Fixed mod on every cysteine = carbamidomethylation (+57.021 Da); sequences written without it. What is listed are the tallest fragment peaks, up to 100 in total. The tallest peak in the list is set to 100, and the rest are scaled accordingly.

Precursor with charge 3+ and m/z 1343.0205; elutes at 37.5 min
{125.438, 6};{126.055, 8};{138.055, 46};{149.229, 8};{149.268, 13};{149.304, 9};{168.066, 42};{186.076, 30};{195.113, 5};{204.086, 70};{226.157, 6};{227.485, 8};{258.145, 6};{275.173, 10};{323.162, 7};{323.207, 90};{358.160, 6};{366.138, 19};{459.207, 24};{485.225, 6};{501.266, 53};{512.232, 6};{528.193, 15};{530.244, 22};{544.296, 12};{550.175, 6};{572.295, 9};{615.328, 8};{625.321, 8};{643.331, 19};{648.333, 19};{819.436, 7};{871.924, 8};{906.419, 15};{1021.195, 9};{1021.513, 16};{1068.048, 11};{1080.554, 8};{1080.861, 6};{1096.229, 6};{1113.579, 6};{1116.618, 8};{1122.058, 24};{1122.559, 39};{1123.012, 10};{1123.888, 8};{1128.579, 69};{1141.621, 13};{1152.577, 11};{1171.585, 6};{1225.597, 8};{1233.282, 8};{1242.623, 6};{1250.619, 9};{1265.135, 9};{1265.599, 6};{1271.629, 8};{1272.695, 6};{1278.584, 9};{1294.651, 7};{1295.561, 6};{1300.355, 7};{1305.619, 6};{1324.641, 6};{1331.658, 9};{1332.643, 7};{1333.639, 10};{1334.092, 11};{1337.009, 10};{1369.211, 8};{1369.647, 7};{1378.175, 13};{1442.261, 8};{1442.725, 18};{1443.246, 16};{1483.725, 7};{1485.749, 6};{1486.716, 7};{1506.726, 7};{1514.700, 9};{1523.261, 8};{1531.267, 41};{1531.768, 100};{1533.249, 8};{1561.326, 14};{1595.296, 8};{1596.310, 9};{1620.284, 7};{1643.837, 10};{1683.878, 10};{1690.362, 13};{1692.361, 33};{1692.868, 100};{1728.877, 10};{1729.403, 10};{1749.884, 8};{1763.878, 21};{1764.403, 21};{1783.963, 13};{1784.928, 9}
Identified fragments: -
Interpretation: no confident match
Observed mass: 4026.040 Da

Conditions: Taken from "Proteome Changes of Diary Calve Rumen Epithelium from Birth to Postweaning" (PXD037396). In terms of species, the sample is from Bos taurus. Protease: trypsin. The instrument was Q Exactive HF, and the fragmentation method was HCD.